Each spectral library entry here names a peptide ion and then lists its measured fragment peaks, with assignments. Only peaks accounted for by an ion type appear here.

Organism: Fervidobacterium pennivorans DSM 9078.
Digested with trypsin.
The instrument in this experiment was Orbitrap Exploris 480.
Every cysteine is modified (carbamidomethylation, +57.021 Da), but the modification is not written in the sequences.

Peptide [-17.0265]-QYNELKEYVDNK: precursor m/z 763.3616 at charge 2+
129.102: 100 = y1-H2O
130.086: 17 = y1-NH3
136.076: 58 = immonium Y
147.113: 27 = y1
244.128: 10 = y2-NH3
247.107: 11 = a2
261.156: 41 = y2
275.102: 6 = b2
357.176: 16 = int. NEL
376.186: 15 = y3
389.145: 30 = b3
475.253: 7 = y4
501.162: 8 = b4-NH3
518.187: 35 = b4
631.266: 8 = b5
638.312: 7 = y5
767.357: 12 = y6
870.395: 6 = b7-H2O
878.421: 5 = y7-NH3
888.409: 16 = b7
895.452: 16 = y7
1008.541: 9 = y8
1051.466: 8 = b8
1265.574: 9 = b10
Probability correct: 99%

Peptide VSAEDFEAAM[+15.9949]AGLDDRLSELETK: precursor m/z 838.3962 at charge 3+
120.081: 52 = immonium F
129.102: 47 = y1-H2O
131.081: 29 = int. SA-CO
147.113: 40 = y1
159.077: 43 = int. SA
159.113: 76 = a2
169.097: 87 = b2-H2O
173.092: 21 = int. AE-CO
187.107: 76 = b2
201.087: 52 = int. AE
240.134: 100 = b3-H2O
245.076: 19 = int. ED
248.160: 88 = y2
258.146: 25 = b3
277.118: 17 = int. FE
288.120: 22 = int. SAE
316.114: 49 = int. AED
359.191: 31 = y3-H2O
377.203: 23 = y3
392.144: 20 = int. EDF
403.149: 31 = int. SAED
463.183: 19 = int. AEDF
490.284: 30 = y4
502.215: 18 = b5
545.790: 18 = y9²⁺
688.344: 21 = y12²⁺
723.873: 27 = y13²⁺
797.393: 28 = y14²⁺
800.915: 33 = y15-CH4SO²⁺
832.907: 66 = y15²⁺
836.432: 49 = y16-CH4SO²⁺
868.428: 94 = y16²⁺
900.949: 42 = y17-CH4SO²⁺
923.948: 22 = y17-H2O²⁺
932.951: 87 = y17²⁺
974.492: 35 = y18-CH4SO²⁺
1006.487: 69 = y18²⁺
1032.001: 41 = y19-CH4SO²⁺
1064.002: 83 = y19²⁺
1090.585: 35 = y9
1096.525: 20 = y20-CH4SO²⁺
1120.009: 18 = y20-NH3²⁺
1128.530: 52 = y20²⁺
1164.041: 32 = y21²⁺
1207.548: 40 = y22²⁺
1375.694: 30 = y12
1446.757: 35 = y13
Probability correct: 99%

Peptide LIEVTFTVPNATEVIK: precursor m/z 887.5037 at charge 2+
120.081: 19 = immonium F
129.102: 19 = y1-H2O
130.086: 9 = y1-NH3
147.113: 19 = y1
183.113: 7 = int. VT-H2O
199.180: 49 = a2
201.123: 14 = int. VT
215.139: 11 = int. IE-CO
227.175: 48 = b2
229.117: 8 = int. EV
243.133: 10 = int. IE
260.196: 6 = y2
283.140: 8 = int. PNA
312.154: 10 = int. EVT-H2O
330.168: 7 = int. EVT
342.203: 7 = int. IEV
356.218: 39 = b3
455.288: 7 = b4
513.229: 11 = int. PNATE
556.341: 5 = b5
589.361: 6 = y5
612.298: 22 = int. PNATEV
871.488: 100 = y8
970.559: 21 = y9
1071.604: 31 = y10
1218.671: 23 = y11
1319.719: 32 = y12
1418.786: 9 = y13
1547.840: 5 = y14
Probability correct: 99%